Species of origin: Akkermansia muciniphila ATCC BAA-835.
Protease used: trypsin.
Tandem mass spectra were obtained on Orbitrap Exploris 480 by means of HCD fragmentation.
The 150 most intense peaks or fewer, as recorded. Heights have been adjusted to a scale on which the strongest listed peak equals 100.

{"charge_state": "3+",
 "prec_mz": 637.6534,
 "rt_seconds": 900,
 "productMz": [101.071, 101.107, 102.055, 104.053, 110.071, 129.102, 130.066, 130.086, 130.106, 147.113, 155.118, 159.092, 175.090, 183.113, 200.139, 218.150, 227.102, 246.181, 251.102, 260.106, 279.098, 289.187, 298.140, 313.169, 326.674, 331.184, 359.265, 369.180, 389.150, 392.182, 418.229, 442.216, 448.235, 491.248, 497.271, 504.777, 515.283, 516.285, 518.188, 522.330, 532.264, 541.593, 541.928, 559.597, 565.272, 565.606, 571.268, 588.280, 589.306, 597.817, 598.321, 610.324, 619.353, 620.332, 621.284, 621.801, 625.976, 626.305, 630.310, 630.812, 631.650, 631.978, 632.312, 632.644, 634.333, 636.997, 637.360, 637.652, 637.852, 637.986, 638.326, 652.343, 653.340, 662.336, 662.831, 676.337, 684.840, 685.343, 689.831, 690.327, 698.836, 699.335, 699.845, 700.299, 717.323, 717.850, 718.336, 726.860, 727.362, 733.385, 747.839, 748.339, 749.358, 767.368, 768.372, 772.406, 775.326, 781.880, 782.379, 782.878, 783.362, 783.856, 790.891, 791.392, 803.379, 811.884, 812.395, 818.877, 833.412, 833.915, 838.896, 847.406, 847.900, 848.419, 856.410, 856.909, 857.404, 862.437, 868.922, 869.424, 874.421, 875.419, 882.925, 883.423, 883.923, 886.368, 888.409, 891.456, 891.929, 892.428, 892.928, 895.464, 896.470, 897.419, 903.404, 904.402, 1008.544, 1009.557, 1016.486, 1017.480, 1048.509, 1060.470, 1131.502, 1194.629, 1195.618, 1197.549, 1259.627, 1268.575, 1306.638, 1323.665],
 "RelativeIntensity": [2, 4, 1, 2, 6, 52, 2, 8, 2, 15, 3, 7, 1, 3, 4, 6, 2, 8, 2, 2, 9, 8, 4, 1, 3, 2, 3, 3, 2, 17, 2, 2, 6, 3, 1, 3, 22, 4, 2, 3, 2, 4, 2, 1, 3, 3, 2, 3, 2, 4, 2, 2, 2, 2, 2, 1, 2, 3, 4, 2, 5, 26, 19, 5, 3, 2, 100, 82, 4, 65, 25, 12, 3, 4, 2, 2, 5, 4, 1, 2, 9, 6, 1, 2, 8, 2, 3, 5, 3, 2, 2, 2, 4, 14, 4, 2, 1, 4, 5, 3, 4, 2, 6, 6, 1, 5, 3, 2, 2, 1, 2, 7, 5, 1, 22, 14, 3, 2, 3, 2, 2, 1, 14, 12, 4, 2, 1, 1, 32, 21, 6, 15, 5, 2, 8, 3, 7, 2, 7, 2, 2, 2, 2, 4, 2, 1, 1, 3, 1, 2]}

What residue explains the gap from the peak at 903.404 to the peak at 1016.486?
The gap is 113.082, which matches leucine or isoleucine (L/I), residue mass 113.084.

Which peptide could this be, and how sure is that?
KAMQEEWLKDHPEAAK
Conf.: 0.99

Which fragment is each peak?
637.65 parent³⁺, 637.99 parent³⁺ isotope, 129.10 y1-H2O, 891.93 y15²⁺, 631.98 parent-NH3³⁺, 856.41 y14²⁺, 515.28 y5, 892.43 y15²⁺ isotope, 632.31 parent-NH3³⁺ isotope, 895.46 y8, 147.11 y1, 856.91 y14²⁺ isotope, 767.37 y7, 882.93 b15²⁺, 883.42 b15²⁺ isotope, 652.34 y6, 698.84 b11²⁺, 717.32 b6, 903.40 b7, 130.09 y1-NH3, 289.19 y3, 847.41 b14²⁺, 1008.54 y9, 159.09 W immonium, 1016.49 b8, 790.89 y13²⁺, 892.93 y15²⁺ 2nd isotope, 448.24 y8²⁺, 218.15 y2, 110.07 H immonium, 791.39 y13²⁺ isotope, 699.34 b11²⁺ isotope, 782.38 y13-NH3²⁺, 631.65 parent-H2O³⁺, 811.88 b13²⁺, 726.86 y12²⁺, 632.64 parent-NH3³⁺ 2nd isotope, 896.47 y8 isotope, 847.90 b14²⁺ isotope, 630.31 b10²⁺, 768.37 y7 isotope, 597.82 y10²⁺, 200.14 b2, 883.92 b15²⁺ 2nd isotope, 749.36 y7-H2O, 516.29 y5 isotope, 1194.63 y10, 662.34 y11²⁺, 298.14 internal-PEA, 781.88 y13-H2O²⁺, 101.11 a1, 326.67 y6²⁺, 183.11 b2-NH3, 653.34 y6 isotope, 857.40 y14²⁺ 2nd isotope, 782.88 y13-NH3²⁺ isotope, 727.36 y12²⁺ isotope, 588.28 b5, 904.40 b7 isotope, 504.78 y9²⁺, 634.33 y6-H2O, 700.30 b6-NH3, 598.32 y10²⁺ isotope, 260.11 internal-MQ, 1017.48 b8 isotope, 690.33 b11-NH3²⁺, 418.23 y4, 838.90 b14-NH3²⁺, 130.11 y1-H2O isotope, 227.10 internal-PE, 518.19 internal-MQEE, 104.05 M immonium, 630.81 b10²⁺ isotope, 1323.67 y11, 717.85 y12-H2O²⁺, 389.15 internal-MQE, 442.22 b4-NH3, 886.37 b7-NH3, 589.31 y10-NH3²⁺, 101.07 Q immonium, 803.38 b13-NH3²⁺, 621.80 b10-NH3²⁺, 1306.64 y11-NH3, 313.17 b3-H2O, 497.27 y5-H2O, 102.06 E immonium, 689.83 b11-H2O²⁺

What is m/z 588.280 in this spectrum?
What appears at m/z 588.280 is b5, namely the first 5 residues (KAMQE), charge 1+.

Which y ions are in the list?
y1, y2, y3, y4, y5, y6, y7, y8, y9, y10, y11, y12, y13, y14 and y15.

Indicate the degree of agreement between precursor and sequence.
The calculated m/z is 637.6525, so the error is +1.4 ppm.